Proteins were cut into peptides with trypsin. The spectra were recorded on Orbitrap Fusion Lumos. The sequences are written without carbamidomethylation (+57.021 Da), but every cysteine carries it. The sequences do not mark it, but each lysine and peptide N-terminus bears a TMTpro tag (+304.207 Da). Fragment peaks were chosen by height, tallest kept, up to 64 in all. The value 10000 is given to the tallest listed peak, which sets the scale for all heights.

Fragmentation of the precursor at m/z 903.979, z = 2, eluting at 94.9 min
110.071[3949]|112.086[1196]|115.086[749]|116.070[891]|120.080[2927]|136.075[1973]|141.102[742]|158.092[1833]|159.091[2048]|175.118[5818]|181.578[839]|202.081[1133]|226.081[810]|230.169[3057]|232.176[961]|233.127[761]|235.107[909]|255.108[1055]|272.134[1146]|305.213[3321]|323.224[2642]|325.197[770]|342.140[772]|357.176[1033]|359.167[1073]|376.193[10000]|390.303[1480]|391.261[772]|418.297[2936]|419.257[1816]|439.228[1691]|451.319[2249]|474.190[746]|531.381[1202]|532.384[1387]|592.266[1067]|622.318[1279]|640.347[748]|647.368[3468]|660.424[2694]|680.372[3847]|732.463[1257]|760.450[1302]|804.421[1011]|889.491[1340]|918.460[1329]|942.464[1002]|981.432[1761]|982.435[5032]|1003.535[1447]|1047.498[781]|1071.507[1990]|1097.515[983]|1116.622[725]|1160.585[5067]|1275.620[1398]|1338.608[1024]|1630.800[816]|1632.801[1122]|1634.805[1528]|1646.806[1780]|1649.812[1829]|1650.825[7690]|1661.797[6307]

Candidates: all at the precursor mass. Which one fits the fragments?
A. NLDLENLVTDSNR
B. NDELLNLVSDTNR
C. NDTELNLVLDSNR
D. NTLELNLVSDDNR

A; NLDLENLVTDSNR.

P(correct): 99%
Assigned peaks: 112.086 [immonium R-NH3] | 158.092 [y1-NH3] | 175.118 [y1] | 272.134 [y2-NH3] | 305.213 [intact tag] | 357.176 [internal LEN] | 359.167 [y3-NH3] | 376.193 [y3] | 391.261 [a1] | 419.257 [b1] | 474.190 [y4-NH3] | 592.266 [y5] | 647.368 [b3] | 760.450 [b4] | 804.421 [y7] | 889.491 [b5] | 918.460 [y8] | 1003.535 [b6] | 1047.498 [y9] | 1116.622 [b7] | 1160.585 [y10] | 1275.620 [y11]